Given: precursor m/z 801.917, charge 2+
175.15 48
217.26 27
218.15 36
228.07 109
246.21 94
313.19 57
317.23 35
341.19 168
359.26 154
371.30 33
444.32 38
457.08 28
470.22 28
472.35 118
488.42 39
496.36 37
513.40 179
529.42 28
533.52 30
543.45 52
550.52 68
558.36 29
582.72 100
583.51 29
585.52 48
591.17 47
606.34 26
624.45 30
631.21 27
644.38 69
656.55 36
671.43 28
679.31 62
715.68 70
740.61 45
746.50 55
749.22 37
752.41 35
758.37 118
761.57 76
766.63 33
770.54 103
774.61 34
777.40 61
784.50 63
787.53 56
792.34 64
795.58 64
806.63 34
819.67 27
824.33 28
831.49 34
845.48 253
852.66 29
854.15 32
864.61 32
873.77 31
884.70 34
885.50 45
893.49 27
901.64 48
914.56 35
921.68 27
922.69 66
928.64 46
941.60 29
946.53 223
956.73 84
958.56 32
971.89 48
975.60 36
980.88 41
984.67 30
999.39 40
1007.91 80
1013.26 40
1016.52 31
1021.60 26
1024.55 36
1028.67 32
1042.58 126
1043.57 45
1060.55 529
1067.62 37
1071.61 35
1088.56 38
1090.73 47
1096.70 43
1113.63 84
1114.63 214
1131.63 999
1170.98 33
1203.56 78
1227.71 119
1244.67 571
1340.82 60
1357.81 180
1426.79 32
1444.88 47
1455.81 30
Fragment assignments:
1131.63  y11+
1244.67  y12+
1060.55  y10+
845.48  y8+ or b8+
946.53  y9+
1114.63  y11-NH3+
1357.81  y13+
513.40  y5+
341.19  b3-H2O+
359.26  b3+
1042.58  y10-H2O+
1227.71  y12-NH3+
472.35  b4+
758.37  y7+ or b7+
228.07  b2-H2O+
246.21  y2+ or b2+
1113.63  y11-H2O+
644.38  y6+
543.45  b5+
175.15  y1+
1444.88  y14+
444.32  a4+
496.36  y5-NH3+
218.15  a2+
317.23  y3+
1426.79  y14-H2O+
941.60  b9-H2O+
Possible identities: {"[Carbamidomethyl]-TSLIANTSNMPVAAR": "likely, 80%"}
Precursor neutral mass: 1601.819 Da

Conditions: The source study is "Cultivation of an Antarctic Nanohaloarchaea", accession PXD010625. Sample details: run type: fraction series; organism: Candidatus Nanohaloarchaeum antarcticus with Halorubrum lacusprofundi (enrichment co-culture); material: cells (whole cell protein extract); extract: SDS-PAGE gel slice, in-gel trypsin digest; fraction: gel slice 95-175 kDa. The enzyme used for digestion was trypsin. Note that the instrument was Orbitrap Fusion Lumos. Fragment masses are of low resolution, good to about 0.5 m/z.